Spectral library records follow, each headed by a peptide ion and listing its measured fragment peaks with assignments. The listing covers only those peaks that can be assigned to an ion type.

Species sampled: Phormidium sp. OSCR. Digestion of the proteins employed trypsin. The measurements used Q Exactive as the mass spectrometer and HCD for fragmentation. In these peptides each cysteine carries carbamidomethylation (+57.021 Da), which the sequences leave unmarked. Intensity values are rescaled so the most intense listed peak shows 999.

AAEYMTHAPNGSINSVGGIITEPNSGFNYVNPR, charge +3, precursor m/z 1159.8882
272.171=212 "y2"
386.213=159 "y3"
485.285=62 "y4"
632.807=173 "y11²⁺"
648.343=60 "y5"
762.389=71 "y6"
763.839=61 "b15-H2O²⁺"
772.841=41 "b15²⁺"
804.327=43 "b7"
813.376=33 "b16-H2O²⁺"
870.391=37 "b18-H2O²⁺"
870.883=48 "b18-NH3²⁺"
875.369=156 "b8"
879.401=56 "b18²⁺"
909.456=43 "y7"
966.482=72 "y8"
1053.509=56 "y9"
1086.457=37 "b10"
1143.490=29 "b11"
1167.555=31 "y10"
1212.516=30 "b12-H2O"
1247.591=43 "y11-NH3"
1264.605=999 "y11"
1325.594=35 "b13-H2O"
1343.605=65 "b13"
1393.649=180 "y12"
1457.658=55 "b14"
1494.695=363 "y13"
1544.675=40 "b15"
1607.776=206 "y14"
1625.737=46 "b16-H2O"
1643.748=69 "b16"
1700.752=36 "b17"
1757.788=37 "b18"
1834.900=84 "y17"
1870.858=63 "b19"
1983.956=37 "b20"
2214.040=40 "b22"
P(correct): 99%

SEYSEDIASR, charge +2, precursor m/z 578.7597
84.045=63 "E-H2O immonium"
86.097=58 "L/I immonium"
102.055=55 "E immonium"
136.075=999 "Y immonium"
175.119=156 "y1"
189.087=727 "a2"
217.082=752 "b2"
223.108=126 "int. YS-CO"
251.102=129 "int. YS"
262.150=96 "y2"
333.189=214 "y3"
362.133=96 "b3-H2O"
380.141=44 "b3"
446.272=213 "y4"
561.298=246 "y5"
690.338=291 "y6"
777.373=680 "y7"
940.433=514 "y8"
P(correct): 99%

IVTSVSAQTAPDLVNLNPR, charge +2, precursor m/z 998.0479
175.119=66 "y1"
185.165=109 "a2"
200.102=51 "int. AQ"
201.123=70 "int. VT"
213.160=157 "b2"
270.145=124 "int. TAP"
272.171=213 "y2"
314.207=72 "b3"
383.229=219 "b4-H2O"
386.212=165 "y3"
401.239=108 "b4"
482.297=136 "b5-H2O"
499.292=49 "y4"
500.307=47 "b5"
613.342=197 "y5"
640.370=49 "b7-H2O"
712.409=85 "y6"
825.491=178 "y7"
940.515=70 "y8"
1037.572=999 "y9"
1108.609=449 "y10"
1209.657=473 "y11"
1319.703=49 "y12-H2O"
1320.697=110 "y12-NH3"
1337.715=283 "y12"
1408.751=225 "y13"
1495.784=522 "y14"
1594.858=45 "y15"
P(correct): 99%

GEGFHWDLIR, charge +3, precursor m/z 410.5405
86.097=761 "L/I immonium"
102.055=215 "E immonium"
110.071=670 "H immonium"
120.081=449 "F immonium"
158.091=132 "y1-NH3"
159.076=527 "a2"
175.119=999 "y1"
187.071=172 "b2"
288.202=200 "y2"
342.157=178 "int. GFH"
401.287=230 "y3"
420.228=363 "y6²⁺"
516.314=276 "y4"
522.272=143 "y8²⁺"
702.392=644 "y5"
P(correct): 99%

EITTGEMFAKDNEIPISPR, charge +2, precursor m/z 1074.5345
175.119=51 "y1"
215.139=97 "a2"
272.172=172 "y2"
326.170=51 "b3-H2O"
359.202=172 "y3"
427.217=57 "b4-H2O"
569.340=999 "y5"
631.295=101 "b6"
744.321=72 "b7-H2O"
759.384=30 "y13²⁺"
762.336=74 "b7"
852.420=70 "y15²⁺"
891.388=52 "b8-H2O"
902.949=53 "y16²⁺"
953.471=154 "y17²⁺"
962.429=27 "b9-H2O"
980.439=74 "b9"
1040.536=288 "y9"
1065.533=279 "precursor-H2O²⁺"
1168.629=305 "y10"
1239.667=287 "y11"
1386.734=246 "y12"
1517.771=184 "y13"
1579.721=184 "b14"
1703.862=103 "y15"
1789.859=30 "b16"
1804.888=66 "y16"
P(correct): 99%